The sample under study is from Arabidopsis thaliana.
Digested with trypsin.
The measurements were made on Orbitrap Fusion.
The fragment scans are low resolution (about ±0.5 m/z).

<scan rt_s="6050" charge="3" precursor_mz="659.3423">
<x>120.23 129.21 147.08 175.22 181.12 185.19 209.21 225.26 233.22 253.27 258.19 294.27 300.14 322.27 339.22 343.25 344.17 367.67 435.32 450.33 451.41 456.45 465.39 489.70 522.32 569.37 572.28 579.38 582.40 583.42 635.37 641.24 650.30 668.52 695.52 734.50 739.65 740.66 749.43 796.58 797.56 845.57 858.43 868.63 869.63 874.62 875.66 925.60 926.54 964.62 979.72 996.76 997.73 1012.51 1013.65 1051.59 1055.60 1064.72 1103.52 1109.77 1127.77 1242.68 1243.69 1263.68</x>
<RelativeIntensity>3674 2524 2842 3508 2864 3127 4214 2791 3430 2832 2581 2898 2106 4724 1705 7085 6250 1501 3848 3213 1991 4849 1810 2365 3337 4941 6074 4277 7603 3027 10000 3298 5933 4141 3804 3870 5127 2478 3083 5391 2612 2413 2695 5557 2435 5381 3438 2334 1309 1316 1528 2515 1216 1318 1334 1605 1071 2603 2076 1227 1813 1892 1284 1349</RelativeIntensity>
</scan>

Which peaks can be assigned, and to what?
175.22 [y1], 435.32 [y3], 582.40 [y4], 695.52 [y5], 796.58 [y6], 925.60 [y7], 1012.51 [y8], 1127.77 [y9], 1242.68 [y10], 253.27 [b2], 465.39 [b4], 233.22 [b4^2+], 522.32 [b5], 635.37 [b6], 734.50 [b7], 964.62 [b9], 1051.59 [b10], 641.24 [b12^2+], 1263.68 [b12-H2O], 120.23 [immonium F], 583.42 [y4 13C], 797.56 [y6 13C], 926.54 [y7 13C], 1243.69 [y10 13C]

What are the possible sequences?
HDVLGLVDDSETLFFIR (high)

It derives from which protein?
MAG2-interacting protein 2 (MIP2, Q9FIN7), residues 120 to 136 (shared; other genes: 4).